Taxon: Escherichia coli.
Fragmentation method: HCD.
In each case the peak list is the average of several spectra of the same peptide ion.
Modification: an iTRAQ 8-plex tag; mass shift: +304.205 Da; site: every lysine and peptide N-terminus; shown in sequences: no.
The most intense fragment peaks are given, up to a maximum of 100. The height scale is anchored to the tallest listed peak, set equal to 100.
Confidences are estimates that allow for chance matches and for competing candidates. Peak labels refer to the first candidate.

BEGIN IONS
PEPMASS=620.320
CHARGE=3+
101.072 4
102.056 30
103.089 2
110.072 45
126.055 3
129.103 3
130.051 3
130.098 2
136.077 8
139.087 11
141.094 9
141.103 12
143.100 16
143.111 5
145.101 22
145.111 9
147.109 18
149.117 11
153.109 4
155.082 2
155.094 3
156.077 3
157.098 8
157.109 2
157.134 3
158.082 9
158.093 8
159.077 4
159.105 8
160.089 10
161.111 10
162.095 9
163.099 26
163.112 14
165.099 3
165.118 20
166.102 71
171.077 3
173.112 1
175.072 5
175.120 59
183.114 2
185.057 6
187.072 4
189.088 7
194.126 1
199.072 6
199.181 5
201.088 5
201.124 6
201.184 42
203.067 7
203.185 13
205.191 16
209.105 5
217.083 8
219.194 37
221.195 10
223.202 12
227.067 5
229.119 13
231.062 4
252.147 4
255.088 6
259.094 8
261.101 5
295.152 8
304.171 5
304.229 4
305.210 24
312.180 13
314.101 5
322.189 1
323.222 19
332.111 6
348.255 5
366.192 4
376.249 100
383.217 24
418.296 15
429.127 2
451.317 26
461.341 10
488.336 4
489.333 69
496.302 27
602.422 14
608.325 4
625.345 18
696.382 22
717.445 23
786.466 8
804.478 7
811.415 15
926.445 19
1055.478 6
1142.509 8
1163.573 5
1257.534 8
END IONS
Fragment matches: 175.120 [y1]; 312.180 [y2]; 383.217 [y3]; 496.302 [y4]; 625.345 [y5]; 696.382 [y6]; 811.415 [y7]; 926.445 [y8]; 1055.478 [y9]; 1142.509 [y10]; 1257.534 [y11]; 376.249 [b1]; 489.333 [b2]; 602.422 [b3]; 717.445 [b4]; 804.478 [b5]; 1163.573 [b8]; 157.109 [y1-H2O]; 158.093 [y1-NH3]; 295.152 [y2-NH3]; 366.192 [y3-NH3]; 608.325 [y5-NH3]; 304.171 [y5-H2O²⁺]; 786.466 [b5-H2O]; 348.255 [a1]; 461.341 [a2]; 159.077 [DA-CO internal]; 175.072 [DS-CO internal]; 185.057 [DS-H2O internal]; 187.072 [DA internal]; 189.088 [SE-CO internal]; 199.072 [SE-H2O internal]; 201.088 [AE internal]; 201.124 [LD-CO internal]; 203.067 [DS internal]; 209.105 [AH internal]; 217.083 [SE internal]; 229.119 [LD internal]; 231.062 [DD internal]; 314.101 [DSE-H2O internal]; 322.189 [LAH internal]; 332.111 [DSE internal]; 102.056 [immonium E]; 110.072 [immonium H]; 305.210 [whole tag]
Likeliest peptide: AILDSEDDAELAHR (confidence 99%)
Theoretical neutral mass: 1857.9375 Da
Share of listed intensity explained: 54%
Bond coverage: 13 of 13